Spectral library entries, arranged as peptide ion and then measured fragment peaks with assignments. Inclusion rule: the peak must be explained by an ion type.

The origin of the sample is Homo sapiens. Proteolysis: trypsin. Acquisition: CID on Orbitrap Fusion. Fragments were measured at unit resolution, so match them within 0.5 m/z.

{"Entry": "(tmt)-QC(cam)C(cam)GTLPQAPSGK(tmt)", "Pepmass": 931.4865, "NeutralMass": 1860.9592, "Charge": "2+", "m_z": [1245.62, 1184.71, 1174.65, 1026.64, 949.49, 922.81, 921.52, 913.61, 837.39, 836.40, 818.40, 808.42, 735.40, 689.50, 688.50, 618.40, 617.42, 376.36, 358.25], "rel_int": [275, 55, 163, 103, 626, 104, 67, 1000, 247, 391, 135, 92, 58, 118, 232, 308, 761, 53, 68], "label": ["b(9)", "y(10)", "b(8)", "y(8)", "b(6)", "prec-H2O^2", "a(6)", "y(7)", "b(5) M+1", "b(5)", "b(5)-H2O", "a(5)", "b(4)", "y(5) M+1", "y(5)", "y(4) M+1", "y(4)", "y(1)", "b(1)"]}
Match probability: 99%